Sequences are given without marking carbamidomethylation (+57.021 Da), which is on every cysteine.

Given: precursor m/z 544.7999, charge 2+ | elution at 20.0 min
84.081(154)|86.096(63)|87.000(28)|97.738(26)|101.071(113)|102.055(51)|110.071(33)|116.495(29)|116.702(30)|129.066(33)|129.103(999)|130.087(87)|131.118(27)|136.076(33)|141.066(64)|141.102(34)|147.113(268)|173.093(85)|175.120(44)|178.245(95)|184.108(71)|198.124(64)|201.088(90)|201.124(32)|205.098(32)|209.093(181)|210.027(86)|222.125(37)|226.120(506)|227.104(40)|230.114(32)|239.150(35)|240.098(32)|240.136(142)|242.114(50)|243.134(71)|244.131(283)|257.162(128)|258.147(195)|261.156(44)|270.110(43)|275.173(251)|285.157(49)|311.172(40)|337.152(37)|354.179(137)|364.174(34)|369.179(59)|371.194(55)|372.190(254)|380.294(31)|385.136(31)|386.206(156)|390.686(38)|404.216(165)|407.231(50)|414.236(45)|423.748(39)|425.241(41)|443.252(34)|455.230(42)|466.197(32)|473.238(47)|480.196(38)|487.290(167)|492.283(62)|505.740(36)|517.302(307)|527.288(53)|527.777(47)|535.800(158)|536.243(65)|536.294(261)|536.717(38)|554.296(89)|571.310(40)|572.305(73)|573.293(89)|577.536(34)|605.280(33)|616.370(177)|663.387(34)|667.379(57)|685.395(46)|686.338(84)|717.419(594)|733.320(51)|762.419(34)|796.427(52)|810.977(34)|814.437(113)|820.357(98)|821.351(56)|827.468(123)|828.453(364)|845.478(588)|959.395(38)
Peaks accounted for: 84.081 is imm K-NH3 | 86.096 is imm L/I | 101.071 is imm Q | 102.055 is imm E | 129.103 is y1-H2O | 130.087 is y1-NH3 | 147.113 is y1 | 201.124 is int. TV | 226.120 is b2-H2O | 227.104 is b2-NH3 | 230.114 is int. QT | 243.134 is int. LE | 244.131 is b2 | 257.162 is y2-H2O | 258.147 is y2-NH3 | 275.173 is y2 | 354.179 is b3-H2O | 371.194 is int. LEQ | 372.190 is b3 | 386.206 is y3-H2O | 404.216 is y3 | 414.236 is y7-H2O²⁺ | 443.252 is int. TVLE | 455.230 is b4-H2O | 473.238 is b4 | 487.290 is y8²⁺ | 517.302 is y4 | 535.800 is p-H2O²⁺ | 536.294 is p-NH3²⁺ | 554.296 is b5-H2O | 572.305 is b5 | 616.370 is y5 | 667.379 is b6-H2O | 685.395 is b6 | 717.419 is y6 | 796.427 is b7-H2O | 814.437 is b7 | 827.468 is y7-H2O | 828.453 is y7-NH3 | 845.478 is y7
Best hit: DKQTVLEQK
Estimated probability: 99%
Chemical formula: C46H81N13O17 | Mass error: -1.9 ppm | Share of listed intensity explained: 72%

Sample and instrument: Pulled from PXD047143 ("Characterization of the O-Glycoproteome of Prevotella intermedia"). The sample originates from Prevotella intermedia ATCC 25611 = DSM 20706. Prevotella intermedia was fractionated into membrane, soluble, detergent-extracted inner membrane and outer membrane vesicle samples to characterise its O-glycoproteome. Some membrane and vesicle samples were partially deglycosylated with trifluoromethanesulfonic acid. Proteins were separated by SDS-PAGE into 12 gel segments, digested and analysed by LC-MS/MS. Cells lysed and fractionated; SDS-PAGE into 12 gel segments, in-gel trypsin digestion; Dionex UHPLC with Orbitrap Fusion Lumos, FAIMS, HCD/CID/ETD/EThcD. The sample: strain: ATCC 25611. Enzyme used for proteolysis: trypsin. Analysis was carried out on Orbitrap Fusion Lumos.